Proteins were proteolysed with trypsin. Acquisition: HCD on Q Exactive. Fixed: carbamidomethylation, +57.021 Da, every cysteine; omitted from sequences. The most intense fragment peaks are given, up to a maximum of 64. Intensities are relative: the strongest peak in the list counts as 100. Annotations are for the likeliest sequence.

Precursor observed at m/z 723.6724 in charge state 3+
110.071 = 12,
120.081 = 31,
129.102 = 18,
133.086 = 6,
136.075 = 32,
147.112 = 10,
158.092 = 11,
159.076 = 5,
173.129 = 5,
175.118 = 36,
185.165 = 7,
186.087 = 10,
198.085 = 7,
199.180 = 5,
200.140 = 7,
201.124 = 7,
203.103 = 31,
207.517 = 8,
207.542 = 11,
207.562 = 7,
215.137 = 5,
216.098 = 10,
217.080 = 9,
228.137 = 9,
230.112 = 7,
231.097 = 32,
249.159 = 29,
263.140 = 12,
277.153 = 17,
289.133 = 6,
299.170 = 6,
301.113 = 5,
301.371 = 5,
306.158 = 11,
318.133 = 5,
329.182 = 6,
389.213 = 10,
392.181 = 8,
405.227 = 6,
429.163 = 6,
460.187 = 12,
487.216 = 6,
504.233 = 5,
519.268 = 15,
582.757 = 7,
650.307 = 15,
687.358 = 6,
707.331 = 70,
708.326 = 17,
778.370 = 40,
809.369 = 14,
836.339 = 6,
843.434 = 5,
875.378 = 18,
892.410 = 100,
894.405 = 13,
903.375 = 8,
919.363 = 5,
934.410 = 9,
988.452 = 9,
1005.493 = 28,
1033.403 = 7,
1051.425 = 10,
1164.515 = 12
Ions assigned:
175.118,y1
306.158,y2
405.227,y3
519.268,y4
650.307,y5
707.331,y6
778.370,y7
892.410,y8
1005.493,y9
231.097,b2
318.133,b3
836.339,b7
1051.425,b9
1164.515,b10
158.092,y1-NH3
289.133,y2-NH3
875.378,y8-NH3
429.163,b4-H2O
919.363,b8-H2O
1033.403,b9-H2O
203.103,a2
186.087,int(NA)
198.085,int(TN-H2O)
215.137,int(LT)
216.098,int(TN)
217.080,int(ES)
299.170,int(LNA)
329.182,int(LTN)
Best hit: TESEEM(+15.99)LTNLLNAGMNVMR
Estimated confidence: confident
Modifications: oxidation on M6
Molecular formula: C87H149N25O33S3
Mass error: +1.9 ppm
Matched intensity: 58%
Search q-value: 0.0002
Observed mass: 2167.995 Da
Order not fixed by the main ion series: T1-E2, E4-L7, T8-N9